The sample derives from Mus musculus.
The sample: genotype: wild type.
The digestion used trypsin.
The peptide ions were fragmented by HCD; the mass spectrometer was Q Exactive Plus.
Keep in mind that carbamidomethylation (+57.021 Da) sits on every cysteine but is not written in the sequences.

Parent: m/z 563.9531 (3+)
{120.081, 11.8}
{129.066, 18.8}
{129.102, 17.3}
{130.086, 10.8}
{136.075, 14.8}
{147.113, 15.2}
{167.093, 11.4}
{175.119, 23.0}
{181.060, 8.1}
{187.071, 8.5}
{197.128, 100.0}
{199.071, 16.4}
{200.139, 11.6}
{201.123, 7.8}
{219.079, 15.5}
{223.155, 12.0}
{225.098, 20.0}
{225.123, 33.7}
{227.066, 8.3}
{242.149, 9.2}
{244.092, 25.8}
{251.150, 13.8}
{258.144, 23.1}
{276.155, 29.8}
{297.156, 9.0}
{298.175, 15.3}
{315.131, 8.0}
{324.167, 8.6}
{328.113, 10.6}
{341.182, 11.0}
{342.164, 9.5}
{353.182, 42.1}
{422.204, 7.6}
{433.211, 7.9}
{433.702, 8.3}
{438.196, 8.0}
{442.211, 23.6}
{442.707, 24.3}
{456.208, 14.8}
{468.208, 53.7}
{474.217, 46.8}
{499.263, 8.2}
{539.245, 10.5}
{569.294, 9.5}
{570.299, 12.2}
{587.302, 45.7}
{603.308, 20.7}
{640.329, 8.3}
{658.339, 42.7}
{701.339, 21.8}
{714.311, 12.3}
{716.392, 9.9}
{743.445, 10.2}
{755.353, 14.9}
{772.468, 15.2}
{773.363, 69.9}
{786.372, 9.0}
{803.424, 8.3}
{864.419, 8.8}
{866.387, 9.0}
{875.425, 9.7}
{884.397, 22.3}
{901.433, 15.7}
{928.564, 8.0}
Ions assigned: 175.12: y1, 603.31: y5, 716.39: y6, 803.42: y7, 499.26: b4, 570.30: b5, 786.37: b7, 701.34: y13-NH3^2+
First choice: RDVQATDTSIEELGR
Probability correct: 0.90
Theoretical neutral mass: 1688.8329 Da
Backbone bonds with an ion: 7 of 14
Species: Mus musculus
Order not shown by the fragments: R1-Q4, T6-D7, E11-G14